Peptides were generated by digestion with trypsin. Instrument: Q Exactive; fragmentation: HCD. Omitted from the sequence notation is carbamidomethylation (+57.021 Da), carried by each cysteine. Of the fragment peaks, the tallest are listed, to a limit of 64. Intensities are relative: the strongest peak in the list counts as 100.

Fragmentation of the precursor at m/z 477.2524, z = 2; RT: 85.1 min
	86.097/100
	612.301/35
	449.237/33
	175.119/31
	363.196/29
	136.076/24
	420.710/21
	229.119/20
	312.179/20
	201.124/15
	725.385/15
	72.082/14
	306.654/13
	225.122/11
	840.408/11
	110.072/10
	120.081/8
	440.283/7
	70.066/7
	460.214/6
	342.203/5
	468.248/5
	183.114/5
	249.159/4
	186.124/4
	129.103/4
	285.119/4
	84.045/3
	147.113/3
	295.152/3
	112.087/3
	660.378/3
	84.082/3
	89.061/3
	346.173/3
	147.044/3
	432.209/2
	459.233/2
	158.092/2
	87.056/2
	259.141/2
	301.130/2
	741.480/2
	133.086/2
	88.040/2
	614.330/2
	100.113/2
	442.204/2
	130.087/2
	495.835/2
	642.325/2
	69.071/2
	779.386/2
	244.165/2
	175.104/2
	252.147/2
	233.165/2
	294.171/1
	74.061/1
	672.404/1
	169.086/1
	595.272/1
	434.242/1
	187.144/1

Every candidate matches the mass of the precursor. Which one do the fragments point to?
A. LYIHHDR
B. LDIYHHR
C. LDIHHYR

Option B: LDIYHHR.

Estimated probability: 0.99
Peak labels: 175.119: y1, 312.179: y2, 449.237: y3, 612.301: y4, 306.654: y4^2, 725.385: y5, 363.196: y5^2, 840.408: y6, 420.710: y6^2, 229.119: b2, 342.203: b3, 642.325: b5, 779.386: b6, 158.092: y1-17, 295.152: y2-17, 432.209: y3-17, 595.272: y4-17, 201.124: a2, 614.330: a5, 468.248: prec-18^2, 301.130: internal-YH, 86.097: imm. L/I, 88.040: imm. D, 110.072: imm. H, 112.087: imm. R-17, 136.076: imm. Y